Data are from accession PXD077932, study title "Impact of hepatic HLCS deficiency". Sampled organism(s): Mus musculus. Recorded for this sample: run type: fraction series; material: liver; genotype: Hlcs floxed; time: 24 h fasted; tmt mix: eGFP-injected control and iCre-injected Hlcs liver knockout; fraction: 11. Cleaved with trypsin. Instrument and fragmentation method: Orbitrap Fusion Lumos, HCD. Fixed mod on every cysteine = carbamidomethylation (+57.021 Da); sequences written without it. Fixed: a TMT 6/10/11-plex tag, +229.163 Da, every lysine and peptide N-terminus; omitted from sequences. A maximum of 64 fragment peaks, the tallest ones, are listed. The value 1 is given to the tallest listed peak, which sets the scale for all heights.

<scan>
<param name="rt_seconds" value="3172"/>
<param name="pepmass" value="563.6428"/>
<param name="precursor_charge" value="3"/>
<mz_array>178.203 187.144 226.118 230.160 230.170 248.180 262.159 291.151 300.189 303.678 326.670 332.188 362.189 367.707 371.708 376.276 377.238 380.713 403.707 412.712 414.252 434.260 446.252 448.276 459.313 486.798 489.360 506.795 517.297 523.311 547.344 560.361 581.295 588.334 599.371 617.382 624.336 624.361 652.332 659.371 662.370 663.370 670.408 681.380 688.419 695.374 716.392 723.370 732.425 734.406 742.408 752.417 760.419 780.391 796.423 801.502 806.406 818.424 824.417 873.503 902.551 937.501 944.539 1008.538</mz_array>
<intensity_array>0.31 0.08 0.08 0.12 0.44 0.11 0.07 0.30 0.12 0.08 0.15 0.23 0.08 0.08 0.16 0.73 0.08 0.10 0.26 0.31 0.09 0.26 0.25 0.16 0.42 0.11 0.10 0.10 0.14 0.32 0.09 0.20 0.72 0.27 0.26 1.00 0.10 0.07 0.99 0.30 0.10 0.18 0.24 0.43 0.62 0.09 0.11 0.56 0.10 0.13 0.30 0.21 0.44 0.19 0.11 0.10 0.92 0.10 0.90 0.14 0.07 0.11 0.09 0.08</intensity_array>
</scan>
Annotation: 617.382 y4-CH4SO, 652.332 b4, 806.406 b6-H2O, 824.417 b6, 376.276 y1, 581.295 b3, 688.419 y5-CH4SO, 723.370 b5, 230.170 cleaved tag, 760.419 b6-CH4SO, 681.380 y4, 459.313 y2-CH4SO, 523.311 y2, 659.371 b5-CH4SO, 588.334 b4-CH4SO, 434.260 b2, 332.188 y4-H2O 2+, 752.417 y5, 560.361 y3-CH4SO, 663.370 y4-H2O, 517.297 b3-CH4SO, 873.503 b7-CH4SO, 734.406 y5-H2O, 230.160 y2-CH4SO 2+, 937.501 b7, 796.423 a6, 801.502 y6-CH4SO, 624.336 a4, 695.374 a5, 944.539 b8-CH4SO, 367.707 y5-H2O 2+, 377.238 b1, 303.678 y3-H2O 2+, 1008.538 b8, 262.159 y2 2+, 624.361 y3, 902.551 y7-CH4SO
Rank 1: FGM[Oxidation]AATLAGTM[Oxidation]K (prob. 99%)
Calculated mass: 1687.9043 Da; Intensity explained: 73%; Taxon: Mus musculus; Measured neutral mass: 1687.907 Da; Order taken from the database: none